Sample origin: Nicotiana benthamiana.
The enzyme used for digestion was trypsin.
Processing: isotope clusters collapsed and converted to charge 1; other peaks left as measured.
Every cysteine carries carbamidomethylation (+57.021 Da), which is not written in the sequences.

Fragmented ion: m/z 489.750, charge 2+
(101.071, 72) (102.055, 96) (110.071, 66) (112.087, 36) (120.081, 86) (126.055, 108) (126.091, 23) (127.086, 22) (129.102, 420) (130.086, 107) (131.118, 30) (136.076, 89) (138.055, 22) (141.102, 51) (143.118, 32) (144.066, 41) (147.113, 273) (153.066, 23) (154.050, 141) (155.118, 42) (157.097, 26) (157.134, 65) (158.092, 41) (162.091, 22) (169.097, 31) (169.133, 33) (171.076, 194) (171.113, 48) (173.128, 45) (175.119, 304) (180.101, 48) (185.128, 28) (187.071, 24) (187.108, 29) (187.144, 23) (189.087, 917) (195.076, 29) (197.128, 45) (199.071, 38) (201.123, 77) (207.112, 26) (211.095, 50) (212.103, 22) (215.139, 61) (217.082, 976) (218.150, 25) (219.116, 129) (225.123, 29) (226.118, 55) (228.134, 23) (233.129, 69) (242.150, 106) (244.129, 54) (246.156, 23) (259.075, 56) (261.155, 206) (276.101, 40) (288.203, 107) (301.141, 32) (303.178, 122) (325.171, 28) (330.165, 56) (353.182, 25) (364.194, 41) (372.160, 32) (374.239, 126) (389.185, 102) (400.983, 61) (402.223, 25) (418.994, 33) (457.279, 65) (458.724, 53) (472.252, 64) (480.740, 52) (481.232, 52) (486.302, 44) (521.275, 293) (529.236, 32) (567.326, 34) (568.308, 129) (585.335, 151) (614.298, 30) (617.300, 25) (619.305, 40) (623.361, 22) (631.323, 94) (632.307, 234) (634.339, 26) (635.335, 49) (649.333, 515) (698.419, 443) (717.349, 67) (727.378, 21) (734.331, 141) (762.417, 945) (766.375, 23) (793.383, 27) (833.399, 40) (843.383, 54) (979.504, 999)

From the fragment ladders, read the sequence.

Neutral precursor mass: 977.485 Da, from m/z 489.750 at charge 2+.

y ladder from the C-terminus, baseline water + proton = 19.018:
y1 147.113: +128.095 = K
y2 261.155: +114.042 = N
y3 374.239: +113.084 = L/I
y4 521.275: +147.036 = M(+15.99)
y5 649.333: +128.058 = Q
y6 762.417: +113.084 = L/I
Subtract the last y ion from the whole peptide (MH+): 216.08 = possibly D + T, or E + S

b ladder (N-terminus first), start = proton (1.007):
b2 217.082: +216.075 = possibly D + T, or E + S
b3 330.165: +113.083 = L/I

Reading, N- to C-terminus: <gap 216.075>LQM[Oxidation]LNK (unresolved stretches are given as masses). Leu and Ile weigh the same, so both are written L.

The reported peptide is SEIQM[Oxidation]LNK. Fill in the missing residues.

216.075 Da is SE, whose residues add up to 216.075.
Whole peptide: calculated 977.485 Da, measured 977.485.

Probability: 0.99
Ions assigned:
147.113 → y1
261.155 → y2
374.239 → y3
521.275 → y4
649.333 → y5
325.171 → y5^2
762.417 → y6
217.082 → b2
330.165 → b3
129.102 → y1-H2O
130.086 → y1-NH3
244.129 → y2-NH3
457.279 → y4-CH4SO
585.335 → y5-CH4SO
632.307 → y5-NH3
698.419 → y6-CH4SO
199.071 → b2-H2O
189.087 → a2
480.740 → p-H2O^2
481.232 → p-NH3^2
228.134 → int LN
242.150 → int IQ
276.101 → int QM[Oxidation]
389.185 → int IQM[Oxidation]
101.071 → Imm-Q
102.055 → Imm-E